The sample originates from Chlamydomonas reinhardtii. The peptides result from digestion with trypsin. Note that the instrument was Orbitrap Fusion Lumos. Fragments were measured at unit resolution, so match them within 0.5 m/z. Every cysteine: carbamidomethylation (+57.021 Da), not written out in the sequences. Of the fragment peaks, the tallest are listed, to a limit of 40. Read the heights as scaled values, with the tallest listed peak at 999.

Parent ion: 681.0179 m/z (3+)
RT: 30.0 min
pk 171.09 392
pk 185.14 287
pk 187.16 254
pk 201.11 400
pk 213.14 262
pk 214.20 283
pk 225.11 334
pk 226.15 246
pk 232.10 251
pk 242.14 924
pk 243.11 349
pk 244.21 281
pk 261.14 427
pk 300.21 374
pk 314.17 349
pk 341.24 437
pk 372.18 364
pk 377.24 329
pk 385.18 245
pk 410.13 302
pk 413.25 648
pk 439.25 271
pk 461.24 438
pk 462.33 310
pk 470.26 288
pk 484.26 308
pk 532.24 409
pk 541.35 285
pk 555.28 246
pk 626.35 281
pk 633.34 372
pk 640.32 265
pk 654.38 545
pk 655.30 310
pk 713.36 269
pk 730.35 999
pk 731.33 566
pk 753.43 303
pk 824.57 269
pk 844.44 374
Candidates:
- LQVAELVAAACANPTAAENK [very high, 99%]
Formula: C86H145N25O30S | Theoretical neutral mass: 2040.0310 Da | Precursor mass error: +0.4 ppm | Intensity explained: 54% | Backbone bonds with an ion: 13 of 19 | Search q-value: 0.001 | Protein's organism: Chlamydomonas reinhardtii | Measured neutral mass: 2040.032 Da | Order not shown by the fragments: L1-Q2, A4-E5, C11-A12, A17-E18, N19-K20
Labelled peaks:
- 261.14: y2
- 461.24: y4
- 532.24: y5
- 633.34: y6
- 730.35: y7
- 844.44: y8
- 242.14: b2
- 341.24: b3
- 541.35: b5
- 654.38: b6
- 753.43: b7
- 824.57: b8
- 484.26: b10 2+
- 713.36: y7-NH3
- 214.20: a2
- 626.35: a6
- 555.28: b11-H2O 2+ or b11-NH3 2+
- 655.30: b6 iso1
- 731.33: y7 iso1